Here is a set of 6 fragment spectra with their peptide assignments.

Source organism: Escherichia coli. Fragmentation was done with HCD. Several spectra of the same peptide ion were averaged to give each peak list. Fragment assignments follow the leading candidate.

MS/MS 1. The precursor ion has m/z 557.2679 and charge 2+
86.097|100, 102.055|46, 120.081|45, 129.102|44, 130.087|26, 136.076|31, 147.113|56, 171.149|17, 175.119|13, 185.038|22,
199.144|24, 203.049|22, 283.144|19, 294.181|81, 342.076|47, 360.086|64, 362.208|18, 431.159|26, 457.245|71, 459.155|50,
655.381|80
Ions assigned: 294.181 -> y_2, 655.381 -> y_5, 457.245 -> y_3, 360.086 -> b_3, 147.113 -> y_1, 459.155 -> b_4, 342.076 -> b_3-H2O, 102.055 -> E immonium, 120.081 -> F immonium, 129.102 -> y_1-H2O, 136.076 -> Y immonium, 130.087 -> y_1-NH3, 431.159 -> a_4, 199.144 -> internal VV, 203.049 -> a_2, 362.208 -> internal VVY, 171.149 -> internal VV-CO
Match: C[Pyro-carbamidomethyl]SEVVVYFK (prob. 99%)
Theoretical neutral mass: 1112.5212 Da
Source protein: Glucose-6-phosphate 1-dehydrogenase (zwf, P0AC53)
Residues: 345-353

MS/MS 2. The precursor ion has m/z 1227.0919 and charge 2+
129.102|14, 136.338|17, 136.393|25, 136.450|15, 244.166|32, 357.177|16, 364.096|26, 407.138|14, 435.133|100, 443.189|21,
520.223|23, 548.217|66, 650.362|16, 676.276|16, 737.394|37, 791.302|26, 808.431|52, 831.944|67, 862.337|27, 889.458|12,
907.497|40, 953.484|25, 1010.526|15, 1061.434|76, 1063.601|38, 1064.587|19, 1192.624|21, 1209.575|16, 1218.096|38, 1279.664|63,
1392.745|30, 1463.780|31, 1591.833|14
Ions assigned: 435.133 -> b_4, 1061.434 -> b_10, 831.944 -> y_16 2+, 548.217 -> b_5, 1279.664 -> y_12, 808.431 -> y_7, 907.497 -> y_8, 1218.096 -> precursor-H2O 2+, 737.394 -> y_6, 244.166 -> y_2, 1463.780 -> y_14, 1392.745 -> y_13, 862.337 -> b_8, 364.096 -> b_3, 791.302 -> b_7, 953.484 -> y_18 2+, 520.223 -> a_5, 1192.624 -> y_11, 443.189 -> internal QDAQ, 650.362 -> y_5, 357.177 -> internal IQD, 676.276 -> b_6, 407.138 -> a_4, 129.102 -> y_1-H2O, 1591.833 -> y_15, 889.458 -> y_17 2+
Match: C[Pyro-carbamidomethyl]YGAIQDAQALSEGVVASSRYPK (prob. 99%)
Theoretical neutral mass: 2452.1693 Da

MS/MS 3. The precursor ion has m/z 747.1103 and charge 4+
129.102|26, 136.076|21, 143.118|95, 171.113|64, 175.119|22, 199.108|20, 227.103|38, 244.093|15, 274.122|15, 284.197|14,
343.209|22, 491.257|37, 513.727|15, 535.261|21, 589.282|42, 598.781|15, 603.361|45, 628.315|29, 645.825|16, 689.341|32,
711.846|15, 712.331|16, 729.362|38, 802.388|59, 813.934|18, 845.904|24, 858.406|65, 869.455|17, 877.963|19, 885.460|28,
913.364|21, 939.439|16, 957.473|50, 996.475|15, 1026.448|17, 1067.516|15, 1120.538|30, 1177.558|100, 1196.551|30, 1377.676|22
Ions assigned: 1177.558 -> y_11, 143.118 -> a_2, 858.406 -> y_8, 171.113 -> b_2, 802.388 -> y_15 2+, 957.473 -> y_9, 589.282 -> y_11 2+, 729.362 -> y_7, 227.103 -> internal PE, 491.257 -> y_5, 689.341 -> y_13 2+, 1196.551 -> b_11, 1120.538 -> y_10, 628.315 -> y_6, 845.904 -> y_16 2+, 175.119 -> y_1, 1377.676 -> y_13, 136.076 -> Y immonium, 535.261 -> y_15 3+, 199.108 -> internal PE-CO, 645.825 -> y_12 2+, 712.331 -> y_7-NH3, 598.781 -> b_11 2+, 274.122 -> internal IC[Carbamidomethyl], 1067.516 -> b_10, 996.475 -> b_9, 284.197 -> b_3
Match: AVIC[Carbamidomethyl]AAC[Carbamidomethyl]HLAEVSPESIGYVETHGTGTR (prob. 99%)
Theoretical neutral mass: 2984.4120 Da

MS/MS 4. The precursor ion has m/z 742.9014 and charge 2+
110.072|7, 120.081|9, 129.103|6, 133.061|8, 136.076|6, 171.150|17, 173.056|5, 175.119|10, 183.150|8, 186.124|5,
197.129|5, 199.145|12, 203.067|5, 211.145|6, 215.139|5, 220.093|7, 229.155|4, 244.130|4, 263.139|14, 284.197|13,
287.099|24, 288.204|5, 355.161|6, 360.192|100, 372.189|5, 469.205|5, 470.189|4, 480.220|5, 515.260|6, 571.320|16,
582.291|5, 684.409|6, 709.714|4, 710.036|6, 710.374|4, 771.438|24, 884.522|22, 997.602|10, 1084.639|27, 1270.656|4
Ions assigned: 1084.639 -> y_10, 771.438 -> y_7, 884.522 -> y_8, 571.320 -> y_5, 175.119 -> y_1, 997.602 -> y_9, 684.409 -> y_6, 173.056 -> b_2, 470.189 -> b_5-H2O
Match: DGN[Deamidated]ISLLSLPVAER (prob. 99%)
Theoretical neutral mass: 1483.7882 Da
Source protein: DNA mismatch repair protein MutL (mutL, P23367)
Residues: 452-465

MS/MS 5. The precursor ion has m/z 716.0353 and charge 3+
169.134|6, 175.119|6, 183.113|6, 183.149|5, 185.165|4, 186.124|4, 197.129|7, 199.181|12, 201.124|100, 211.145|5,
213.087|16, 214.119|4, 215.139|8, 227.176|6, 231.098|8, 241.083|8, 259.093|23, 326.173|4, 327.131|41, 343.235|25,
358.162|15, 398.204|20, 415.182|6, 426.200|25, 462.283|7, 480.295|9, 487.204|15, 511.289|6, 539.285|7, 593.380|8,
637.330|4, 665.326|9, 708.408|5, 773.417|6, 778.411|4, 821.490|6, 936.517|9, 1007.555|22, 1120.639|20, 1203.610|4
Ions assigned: 201.124 -> a_2, 343.235 -> y_3, 259.093 -> internal EE, 1007.555 -> y_9, 1120.639 -> y_10, 213.087 -> internal PD, 358.162 -> b_3, 487.204 -> b_4, 480.295 -> y_4, 936.517 -> y_8, 231.098 -> internal EE-CO, 241.083 -> internal EE-H2O, 593.380 -> y_5, 462.283 -> y_4-H2O, 197.129 -> internal PV, 821.490 -> y_7, 169.134 -> internal PV-CO, 415.182 -> internal ADLD, 211.145 -> internal IP, 183.149 -> internal IP-CO, 708.408 -> y_6, 326.173 -> internal IPD
Match: DLEEIPDN[Deamidated]VIADLDIHPVK (prob. 99%)
Theoretical neutral mass: 2145.0841 Da
Source protein: Lon protease (lon, P0A9M0)
Residues: 743-761

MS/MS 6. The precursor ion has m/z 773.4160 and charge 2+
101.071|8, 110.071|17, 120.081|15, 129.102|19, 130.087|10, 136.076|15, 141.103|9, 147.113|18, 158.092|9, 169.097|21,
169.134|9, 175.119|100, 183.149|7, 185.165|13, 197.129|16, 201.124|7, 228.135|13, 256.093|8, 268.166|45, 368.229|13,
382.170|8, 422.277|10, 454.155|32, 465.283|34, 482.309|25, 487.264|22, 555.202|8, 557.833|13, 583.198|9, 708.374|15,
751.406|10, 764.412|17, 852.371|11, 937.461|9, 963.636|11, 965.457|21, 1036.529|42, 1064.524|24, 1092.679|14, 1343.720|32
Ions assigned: 175.119 -> y_1, 1036.529 -> a_11, 465.283 -> y_4-NH3, 454.155 -> b_5, 482.309 -> y_4, 1064.524 -> b_11, 965.457 -> b_10, 764.412 -> precursor-H2O 2+, 197.129 -> internal VP, 1092.679 -> y_10, 368.229 -> y_3-NH3, 852.371 -> b_9, 963.636 -> y_9, 169.134 -> internal VP-CO, 937.461 -> a_10, 583.198 -> b_6, 158.092 -> y_1-NH3, 555.202 -> a_6
Match: ASGTDEAVVLVPPIR with a sodium ion in place of a proton (+21.982 Da); the site is not settled (prob. 90%)
Source protein: Large ribosomal subunit assembly factor BipA (bipA, P0DTT0)
Residues: 548-562